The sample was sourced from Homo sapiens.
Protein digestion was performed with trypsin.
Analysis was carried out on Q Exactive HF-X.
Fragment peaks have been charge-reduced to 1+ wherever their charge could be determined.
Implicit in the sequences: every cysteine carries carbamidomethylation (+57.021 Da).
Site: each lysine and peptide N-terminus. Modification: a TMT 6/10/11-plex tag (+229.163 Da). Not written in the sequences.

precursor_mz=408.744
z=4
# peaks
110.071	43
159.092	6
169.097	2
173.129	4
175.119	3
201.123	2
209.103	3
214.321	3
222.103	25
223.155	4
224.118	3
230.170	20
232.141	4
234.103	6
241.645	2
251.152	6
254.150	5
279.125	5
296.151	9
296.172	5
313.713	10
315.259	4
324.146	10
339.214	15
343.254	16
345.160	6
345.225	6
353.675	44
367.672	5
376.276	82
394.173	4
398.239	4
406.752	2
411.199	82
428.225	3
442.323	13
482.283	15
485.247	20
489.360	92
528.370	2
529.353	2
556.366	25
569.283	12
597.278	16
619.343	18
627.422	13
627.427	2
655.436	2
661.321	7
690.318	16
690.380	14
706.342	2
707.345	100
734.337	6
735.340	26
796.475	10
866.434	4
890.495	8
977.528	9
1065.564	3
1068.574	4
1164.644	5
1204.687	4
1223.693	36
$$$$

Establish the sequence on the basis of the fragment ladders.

The 4+ precursor ion, m/z 408.744, has neutral mass 1630.947 Da.

y ladder, starting at 19.018 for water plus a proton, read from the C-terminus:
y1 175.119: +156.101 = R
y2 232.141: +57.022 = G
y3 345.225: +113.084 = L/I
y4 482.283: +137.058 = H
y5 619.343: +137.060 = H
y6 690.380: +71.037 = A
y8 890.495: +200.115 = a gap that fits L/I + S, or T + V (order open)
y9 977.528: +87.033 = S
MH+ exceeds the last y ion by 654.43, corresponding to residues not identified by this step

Take a proton (1.007) as the start and read the b series from the N-terminus:
b1 343.254: +342.247 = L/I with the terminal +229.16
b2 442.323: +99.069 = V
b3 556.366: +114.043 = N
b4 655.436: +99.070 = V

These steps get as far as LVNVS{200.115}AHHLGR, leaving the gaps open. L stands for leucine or isoleucine, which have the same mass.

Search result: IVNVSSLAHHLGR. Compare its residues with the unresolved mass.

200.115 = SL (calculated 200.116)
Whole peptide: calculated 1630.947 Da, measured 1630.947.

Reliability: 0.99
Fragment assignments: y1+ (175.119); y2+ (232.141); y3+ (345.225); y4+ (482.283); y4++ (241.645); y5+ (619.343); y6+ (690.380); y8+ (890.495); y9+ (977.528); b1+ (343.254); b2+ (442.323); b3+ (556.366); b4+ (655.436); a1+ (315.259); a3+ (528.370); H immonium (110.071); intact tag (230.170)